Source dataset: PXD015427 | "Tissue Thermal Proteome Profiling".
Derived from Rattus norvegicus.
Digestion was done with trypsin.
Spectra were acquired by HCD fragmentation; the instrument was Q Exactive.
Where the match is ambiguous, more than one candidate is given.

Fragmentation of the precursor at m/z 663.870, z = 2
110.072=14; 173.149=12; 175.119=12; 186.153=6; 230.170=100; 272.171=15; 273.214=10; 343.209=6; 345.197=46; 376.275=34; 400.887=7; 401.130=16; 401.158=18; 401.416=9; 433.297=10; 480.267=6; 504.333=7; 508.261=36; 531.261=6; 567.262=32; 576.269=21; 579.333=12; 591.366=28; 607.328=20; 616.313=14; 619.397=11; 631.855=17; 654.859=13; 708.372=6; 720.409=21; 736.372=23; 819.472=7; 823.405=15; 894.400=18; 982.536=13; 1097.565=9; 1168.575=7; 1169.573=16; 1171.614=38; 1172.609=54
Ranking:
1. (tmt)-DYVESQK(tmt) - very strong
Formula: C53[13C]8H97N11[15N]2O19; Theoretical neutral mass: 1325.7233 Da; Matched intensity: 50%; Bonds covered: 6 of 6; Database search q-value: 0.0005; Observed mass: 1325.725 Da; Order not shown by the fragments: none
Fragment ions:
ion	m/z
cleaved tag	230.170
b1	345.197
y1	376.275
a2	480.267
y2	504.333
b2	508.261
a3	579.333
y3	591.366
b3	607.328
precursor-H2O^2	654.859
a4	708.372
y4	720.409
b4	736.372
y5	819.472
b5	823.405
y6	982.536